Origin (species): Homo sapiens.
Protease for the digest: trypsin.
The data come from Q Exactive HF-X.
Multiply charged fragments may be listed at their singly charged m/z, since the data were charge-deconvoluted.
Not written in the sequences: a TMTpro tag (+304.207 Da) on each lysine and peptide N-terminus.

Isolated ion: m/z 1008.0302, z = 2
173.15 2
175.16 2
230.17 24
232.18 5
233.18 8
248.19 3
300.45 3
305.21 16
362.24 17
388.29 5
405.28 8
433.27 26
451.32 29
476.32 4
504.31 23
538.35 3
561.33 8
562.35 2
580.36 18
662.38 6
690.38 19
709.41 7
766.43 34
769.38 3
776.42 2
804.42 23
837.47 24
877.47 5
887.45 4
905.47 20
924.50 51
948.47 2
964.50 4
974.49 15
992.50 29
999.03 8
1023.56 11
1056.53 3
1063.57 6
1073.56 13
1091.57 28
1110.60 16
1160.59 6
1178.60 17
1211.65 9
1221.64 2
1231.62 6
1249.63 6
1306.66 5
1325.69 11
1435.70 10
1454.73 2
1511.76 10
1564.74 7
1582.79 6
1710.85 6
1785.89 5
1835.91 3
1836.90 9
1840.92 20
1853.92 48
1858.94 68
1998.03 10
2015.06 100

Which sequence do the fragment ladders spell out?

With a charge of 2+, the precursor at m/z 1008.0302 amounts to 2014.046 Da as a neutral molecule.

Take water plus a proton (19.018) as the start and read the y series from the C-terminus:
y1 451.32: +432.30 = K(+304.21)
y2 580.36: +129.04 = E
y3 709.41: +129.05 = E
y4 766.43: +57.02 = G
y5 837.47: +71.04 = A
y6 924.50: +87.03 = S
y7 1023.56: +99.06 = V
y8 1110.60: +87.04 = S
y9 1211.65: +101.05 = T
y10 1325.69: +114.04 = N
y11 1454.73: +129.04 = E
y12 1511.76: +57.03 = G
y13 1582.79: +71.03 = A
MH+ minus the last y ion: 432.26 = a gap (could be Q, or A + G, after taking off the terminal +304.21, in either order)

Stepping through the b ions from the N-terminus, beginning from a proton (1.007):
b1 362.24: +361.23 = G with the terminal +304.21
b2 433.27: +71.03 = A
b3 504.31: +71.04 = A
b4 561.33: +57.02 = G
b5 690.38: +129.05 = E
b6 804.42: +114.04 = N
b7 905.47: +101.05 = T
b8 992.50: +87.03 = S
b9 1091.57: +99.07 = V
b10 1178.60: +87.03 = S
b11 1249.63: +71.03 = A
b12 1306.66: +57.03 = G
b13 1435.70: +129.04 = E
b14 1564.74: +129.04 = E
Remainder from the last b ion to MH+ minus water: 432.30 = K(+304.21)

Sequence matched: GAAGENTSVSAGEEK (theoretical mass 2014.046 Da).

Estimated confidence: 99%
Fragment ions: 305.21 whole tag; 362.24 b1; 405.28 a2; 433.27 b2; 451.32 y1; 476.32 a3; 504.31 b3; 561.33 b4; 562.35 y2-H2O; 580.36 y2; 662.38 a5; 690.38 b5; 709.41 y3; 766.43 y4; 776.42 a6; 804.42 b6; 837.47 y5; 877.47 a7; 887.45 b7-H2O; 905.47 b7; 924.50 y6; 964.50 a8; 974.49 b8-H2O; 992.50 b8; 999.03 prec-H2O++; 1023.56 y7; 1063.57 a9; 1073.56 b9-H2O; 1091.57 b9; 1110.60 y8; 1160.59 b10-H2O; 1178.60 b10; 1211.65 y9; 1221.64 a11; 1231.62 b11-H2O; 1249.63 b11; 1306.66 b12; 1325.69 y10; 1435.70 b13; 1454.73 y11; 1511.76 y12; 1564.74 b14; 1582.79 y13; 2015.06 prec